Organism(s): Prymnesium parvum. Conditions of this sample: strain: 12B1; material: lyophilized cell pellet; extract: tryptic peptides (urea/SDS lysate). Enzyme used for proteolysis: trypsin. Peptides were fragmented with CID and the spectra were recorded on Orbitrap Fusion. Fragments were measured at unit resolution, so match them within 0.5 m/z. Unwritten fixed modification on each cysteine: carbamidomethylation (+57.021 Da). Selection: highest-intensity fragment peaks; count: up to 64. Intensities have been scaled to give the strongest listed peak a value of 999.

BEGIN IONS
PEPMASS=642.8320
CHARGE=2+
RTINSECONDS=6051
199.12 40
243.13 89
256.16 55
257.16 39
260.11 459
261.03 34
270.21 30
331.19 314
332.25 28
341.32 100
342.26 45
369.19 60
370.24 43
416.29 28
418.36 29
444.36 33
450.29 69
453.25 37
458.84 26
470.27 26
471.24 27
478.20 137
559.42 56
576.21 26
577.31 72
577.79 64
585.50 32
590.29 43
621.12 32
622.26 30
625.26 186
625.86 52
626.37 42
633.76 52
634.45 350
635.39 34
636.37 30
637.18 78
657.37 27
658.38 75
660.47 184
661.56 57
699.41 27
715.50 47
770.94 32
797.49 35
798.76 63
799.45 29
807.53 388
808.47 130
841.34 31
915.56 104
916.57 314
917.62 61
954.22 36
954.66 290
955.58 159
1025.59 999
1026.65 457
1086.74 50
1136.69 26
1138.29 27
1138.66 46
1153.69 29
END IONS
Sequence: MQAFFTDALIK
Conf.: 0.99
Mods: none
Cleavages seen: 8 of 10
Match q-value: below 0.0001
Protein: Myosin motor domain-containing protein (AB1Y20_010655, A0AB34IPD0)
Residues: 465-475
Species: Prymnesium parvum
Order taken from the database: A8-I10
Peak labels: 444.36 y4 | 559.42 y5 | 660.47 y6 | 807.53 y7 | 954.66 y8 | 1025.59 y9 | 1153.69 y10 | 577.31 y10 2+ | 260.11 b2 | 331.19 b3 | 478.20 b4 | 625.26 b5 | 841.34 b7 | 1138.66 b10 | 1136.69 y10-NH3 | 243.13 b2-NH3 | 450.29 a4 | 661.56 y6 isotope | 808.47 y7 isotope | 955.58 y8 isotope | 1026.65 y9 isotope